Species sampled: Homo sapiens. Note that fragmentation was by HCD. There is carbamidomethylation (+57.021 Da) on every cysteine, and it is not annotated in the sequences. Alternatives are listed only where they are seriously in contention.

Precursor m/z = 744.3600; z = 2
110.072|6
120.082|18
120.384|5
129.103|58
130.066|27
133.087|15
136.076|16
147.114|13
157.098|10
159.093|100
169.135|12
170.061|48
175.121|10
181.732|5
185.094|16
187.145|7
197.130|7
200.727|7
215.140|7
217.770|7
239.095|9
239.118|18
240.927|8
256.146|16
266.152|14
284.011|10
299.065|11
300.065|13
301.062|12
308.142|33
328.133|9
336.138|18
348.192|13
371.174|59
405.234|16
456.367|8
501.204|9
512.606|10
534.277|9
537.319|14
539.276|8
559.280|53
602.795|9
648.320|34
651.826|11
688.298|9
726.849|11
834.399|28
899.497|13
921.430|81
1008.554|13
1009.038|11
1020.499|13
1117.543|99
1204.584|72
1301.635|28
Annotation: 159.093 imm. W, 1117.543 y_9, 921.430 y_7, 1204.584 y_10, 371.174 b_3, 129.103 y_1-H2O, 559.280 y_9²⁺, 648.320 y_5, 834.399 y_6, 1301.635 y_11, 256.146 a_2, 185.094 PS internal, 348.192 y_3, 1020.499 y_8, 147.114 y_1, 169.135 PV-CO internal, 157.098 PS-CO internal, 534.277 y_4, 602.795 y_10²⁺, 197.130 PV internal
Proposed peptide: WPSPVSWNWNSK
Confidence: 99%
Modified residues: none; Calculated monoisotopic mass: 1486.6993 Da; Mass error: +4.1 ppm; Cleavages seen: 10 of 11; Organism: Homo sapiens; Neutral mass: 1486.705 Da; Order not shown by the fragments: N10-S11